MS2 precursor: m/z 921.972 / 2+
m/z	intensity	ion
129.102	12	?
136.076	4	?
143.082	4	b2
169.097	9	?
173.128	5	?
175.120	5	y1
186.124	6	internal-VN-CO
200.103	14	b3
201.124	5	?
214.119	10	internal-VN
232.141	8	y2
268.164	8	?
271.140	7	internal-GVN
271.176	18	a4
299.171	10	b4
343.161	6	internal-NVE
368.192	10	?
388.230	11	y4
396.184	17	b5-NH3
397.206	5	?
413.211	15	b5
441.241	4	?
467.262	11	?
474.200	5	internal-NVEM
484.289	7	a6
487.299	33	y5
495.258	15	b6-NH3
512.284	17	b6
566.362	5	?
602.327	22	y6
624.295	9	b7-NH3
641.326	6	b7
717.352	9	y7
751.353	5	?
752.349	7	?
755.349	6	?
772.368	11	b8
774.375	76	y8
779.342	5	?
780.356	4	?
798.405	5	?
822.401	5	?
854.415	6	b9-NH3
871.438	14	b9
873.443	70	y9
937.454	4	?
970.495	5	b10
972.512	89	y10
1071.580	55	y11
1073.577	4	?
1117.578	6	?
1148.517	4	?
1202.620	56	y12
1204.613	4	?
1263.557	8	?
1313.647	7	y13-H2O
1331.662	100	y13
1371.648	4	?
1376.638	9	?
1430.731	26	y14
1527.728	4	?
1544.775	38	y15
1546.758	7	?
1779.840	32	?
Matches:
1) AAGVNVEMVVVGDDVGVGR, probability 99%
PTMs: none | Monoisotopic mass: 1841.9305 Da | From protein: Dihydroxyacetone kinase (SMACR_02626, A0A8S9A4M4) | Position in protein: 148-166 | Organism: Sordaria macrospora | Neutral mass: 1841.929 Da | Order not shown by the fragments: G16-V17

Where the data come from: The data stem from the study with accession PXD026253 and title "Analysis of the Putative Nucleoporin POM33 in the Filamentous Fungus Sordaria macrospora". Sample from Sordaria macrospora. Recorded for this sample: material: mycelium; medium: biomalt maize medium (BMM), liquid; time: 3 days growth; extract: anti-TagRFP-T pulldown, in-gel tryptic digest. The digestion used trypsin. Data were collected on Q Exactive HF. The peak lists were processed by MaxQuant, which moves fragments of known charge to their 1+ m/z.